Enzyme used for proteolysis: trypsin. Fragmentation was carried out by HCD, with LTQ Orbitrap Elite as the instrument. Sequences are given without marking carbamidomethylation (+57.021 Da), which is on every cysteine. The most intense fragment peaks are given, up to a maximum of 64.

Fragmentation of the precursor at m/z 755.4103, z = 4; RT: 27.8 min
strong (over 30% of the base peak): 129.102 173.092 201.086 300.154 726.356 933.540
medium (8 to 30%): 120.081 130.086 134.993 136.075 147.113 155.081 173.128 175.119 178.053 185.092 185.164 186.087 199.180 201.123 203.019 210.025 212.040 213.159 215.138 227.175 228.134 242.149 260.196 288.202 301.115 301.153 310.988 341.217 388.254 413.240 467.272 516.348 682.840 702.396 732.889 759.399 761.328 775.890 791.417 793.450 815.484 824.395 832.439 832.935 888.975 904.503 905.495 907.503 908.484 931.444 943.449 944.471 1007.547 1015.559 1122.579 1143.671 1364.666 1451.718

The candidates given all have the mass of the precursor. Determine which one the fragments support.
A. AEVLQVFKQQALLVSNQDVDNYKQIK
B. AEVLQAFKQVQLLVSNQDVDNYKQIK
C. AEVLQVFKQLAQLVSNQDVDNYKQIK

Result: B, AEVLQAFKQVQLLVSNQDVDNYKQIK. A count of matched b and y ions gives 18 for A, 20 for B and 17 for C.

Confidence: 99%
Peak annotations: 147.113 [y1 +K] | 260.196 [y2 +I] | 388.254 [y3 +Q] | 516.348 [y4 +K] | 793.450 [y6 +NY] | 908.484 [y7 +D] | 1007.547 [y8 +V] | 1122.579 [y9 +D] | 1364.666 [y11 +NQ] | 682.840 [y11++] | 1451.718 [y12 +S] | 726.356 [y12++] | 775.890 [y13++ +V] | 832.439 [y14++ +L] | 888.975 [y15++ +L] | 201.086 [b2 +AE] | 300.154 [b3 +V] | 413.240 [b4 +L] | 759.399 [b7 +QAF] | 1015.559 [b9 +KQ] | 129.102 [y1-H2O] | 130.086 [y1-NH3] | 173.092 [a2] | 185.164 [int. VL-CO] | 199.180 [int. LL-CO] | 213.159 [int. VL] | 227.175 [int. LL] | 228.134 [int. QV] | 242.149 [int. LQ] | 341.217 [int. VLQ] | 120.081 [F immonium] | 136.075 [Y immonium] | 832.935 [y14++ isotope]